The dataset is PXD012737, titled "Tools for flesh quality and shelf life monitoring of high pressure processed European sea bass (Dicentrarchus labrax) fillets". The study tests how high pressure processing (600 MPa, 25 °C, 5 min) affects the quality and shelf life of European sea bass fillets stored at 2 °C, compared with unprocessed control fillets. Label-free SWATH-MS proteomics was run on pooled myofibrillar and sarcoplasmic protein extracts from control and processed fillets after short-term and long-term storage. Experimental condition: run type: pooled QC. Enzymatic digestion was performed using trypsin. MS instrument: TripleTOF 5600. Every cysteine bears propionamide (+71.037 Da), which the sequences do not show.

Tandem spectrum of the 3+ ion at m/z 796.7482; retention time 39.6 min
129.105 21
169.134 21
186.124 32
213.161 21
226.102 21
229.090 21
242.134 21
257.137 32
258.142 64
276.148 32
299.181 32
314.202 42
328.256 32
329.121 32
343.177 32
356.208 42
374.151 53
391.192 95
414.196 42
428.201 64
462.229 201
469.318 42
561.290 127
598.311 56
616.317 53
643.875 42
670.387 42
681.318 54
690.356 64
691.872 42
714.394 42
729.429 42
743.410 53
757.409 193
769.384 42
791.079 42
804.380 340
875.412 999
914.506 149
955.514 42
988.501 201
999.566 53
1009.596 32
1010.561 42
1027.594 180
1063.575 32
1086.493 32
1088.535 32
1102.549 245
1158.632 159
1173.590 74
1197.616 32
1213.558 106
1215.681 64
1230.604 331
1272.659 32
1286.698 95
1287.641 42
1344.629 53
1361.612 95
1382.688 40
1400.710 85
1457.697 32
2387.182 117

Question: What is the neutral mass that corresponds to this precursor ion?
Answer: 2387.223 Da, which is the difference m/z − 1.00728 multiplied by 3.

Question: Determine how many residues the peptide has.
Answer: Residue count: 23.

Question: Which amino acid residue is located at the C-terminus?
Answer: Lysine (K).

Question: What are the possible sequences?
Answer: {"GKLGINMTVLMGANIANEVADEK": 0.99}

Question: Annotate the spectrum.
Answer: 186.124 [b2] | 213.161 [internal-VL] | 258.142 [y2-H2O] | 374.151 [y3-NH3] | 414.196 [internal-ANEV] | 469.318 [b5] | 561.290 [y5] | 681.318 [y13(2+)] | 691.872 [b14-H2O(2+)] | 714.394 [b7] | 757.409 [b15(2+)] | 791.079 [precursor-NH3(3+)] | 804.380 [y7] | 875.412 [y8] | 914.506 [b9] | 955.514 [b19-NH3(2+)] | 988.501 [y9] | 1009.596 [b10-H2O] | 1010.561 [b10-NH3] | 1027.594 [b10] | 1102.549 [y10] | 1158.632 [b11] | 1173.590 [y11] | 1213.558 [y12-NH3] | 1215.681 [b12] | 1230.604 [y12] | 1286.698 [b13] | 1344.629 [y13-NH3] | 1361.612 [y13] | 1457.697 [y14-NH3]